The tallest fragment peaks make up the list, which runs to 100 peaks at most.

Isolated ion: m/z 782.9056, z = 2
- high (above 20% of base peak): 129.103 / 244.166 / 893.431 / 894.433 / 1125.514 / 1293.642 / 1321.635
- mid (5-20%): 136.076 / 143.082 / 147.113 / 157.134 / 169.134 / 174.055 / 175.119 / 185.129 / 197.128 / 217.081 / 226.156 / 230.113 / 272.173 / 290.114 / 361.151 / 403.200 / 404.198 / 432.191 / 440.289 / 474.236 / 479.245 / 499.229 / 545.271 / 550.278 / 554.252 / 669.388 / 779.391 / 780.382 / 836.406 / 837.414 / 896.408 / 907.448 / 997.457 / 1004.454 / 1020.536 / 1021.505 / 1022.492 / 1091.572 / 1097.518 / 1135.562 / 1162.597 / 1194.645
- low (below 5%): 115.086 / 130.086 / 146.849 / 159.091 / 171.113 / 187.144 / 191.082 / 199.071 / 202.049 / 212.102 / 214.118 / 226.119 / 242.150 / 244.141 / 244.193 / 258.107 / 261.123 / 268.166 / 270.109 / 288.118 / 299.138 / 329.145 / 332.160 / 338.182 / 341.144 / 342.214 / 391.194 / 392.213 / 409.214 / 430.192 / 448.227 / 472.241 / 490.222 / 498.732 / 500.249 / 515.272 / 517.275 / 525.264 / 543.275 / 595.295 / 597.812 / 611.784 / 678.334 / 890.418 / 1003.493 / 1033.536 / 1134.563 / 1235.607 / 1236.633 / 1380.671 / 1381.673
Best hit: RYQFWDTQPVPK [0.99]
PTMs: none
Bonds covered: 8 of 11
Protein: Glycylpeptide N-tetradecanoyltransferase 2 (Nmt2, O70311)
Position in protein: 149-160
Organism: Mus musculus
Peak labels:
129.10	y1-H2O
130.09	y1-NH3
136.08	immonium Y
147.11	y1
159.09	immonium W
226.16	y2-H2O
244.17	y2
440.29	y4
448.23	b3
490.22	b7-H2O++
499.23	b7++
550.28	y9-H2O++
554.25	b8-H2O++
595.30	b4
611.78	b9++
669.39	y6
896.41	b6
997.46	b7
1097.52	a8
1125.51	b8
1293.64	a10
1321.64	b10
Probably mixed in: AAADTLQGPMQAAYR, 2+, precursor 782.39. Ions: b2 143.08, y1 175.12, b3 214.12, b4 329.15, y2 338.18, b5 430.19, b6 543.28, y7 836.41, y8 893.43

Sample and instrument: The sample under study is from Mus musculus. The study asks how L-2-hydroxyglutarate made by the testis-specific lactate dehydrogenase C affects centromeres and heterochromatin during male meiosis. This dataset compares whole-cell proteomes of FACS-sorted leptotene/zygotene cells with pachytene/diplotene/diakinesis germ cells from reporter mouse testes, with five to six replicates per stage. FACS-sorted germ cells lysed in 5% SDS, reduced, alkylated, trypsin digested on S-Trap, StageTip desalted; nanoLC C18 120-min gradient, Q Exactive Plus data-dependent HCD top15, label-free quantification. Digestion of the proteins employed trypsin. Spectra from Q Exactive Plus, fragmentation method HCD.